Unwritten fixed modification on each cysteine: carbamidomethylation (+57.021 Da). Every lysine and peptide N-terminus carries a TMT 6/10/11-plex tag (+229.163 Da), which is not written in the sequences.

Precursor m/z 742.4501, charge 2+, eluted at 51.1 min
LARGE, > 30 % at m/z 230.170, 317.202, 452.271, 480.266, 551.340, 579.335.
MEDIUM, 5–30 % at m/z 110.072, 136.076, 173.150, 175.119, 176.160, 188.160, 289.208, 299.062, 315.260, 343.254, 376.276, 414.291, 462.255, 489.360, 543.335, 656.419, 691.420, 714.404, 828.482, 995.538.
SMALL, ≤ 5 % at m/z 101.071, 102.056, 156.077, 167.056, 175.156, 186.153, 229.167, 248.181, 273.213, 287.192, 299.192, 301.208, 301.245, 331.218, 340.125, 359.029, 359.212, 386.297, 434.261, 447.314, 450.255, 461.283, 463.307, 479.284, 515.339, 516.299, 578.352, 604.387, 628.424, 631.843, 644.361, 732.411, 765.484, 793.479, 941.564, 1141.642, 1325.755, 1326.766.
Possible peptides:
1) LAELHSDLK | secure
Theoretical neutral mass: 1482.8812 Da; Precursor mass error: +3.0 ppm; Backbone bonds with an ion: 8 of 8; Neutral mass: 1482.886 Da
Matched peaks:
230.170: cleaved tag
543.335: b3
376.276: y1
110.072: Imm-H
489.360: y2
343.254: b1
656.419: b4
691.420: y4
315.260: a1
414.291: b2
995.538: b7
828.482: y5
515.339: a3
604.387: y3
793.479: b5
765.484: a5
941.564: y6
386.297: a2
628.424: a4
102.056: Imm-E
1141.642: y8
340.125: internal-HSD

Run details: In terms of species, the sample is from Mus musculus. Sample details: material: skeletal muscle. Protein cleavage by trypsin. Note that the instrument was Q Exactive HF.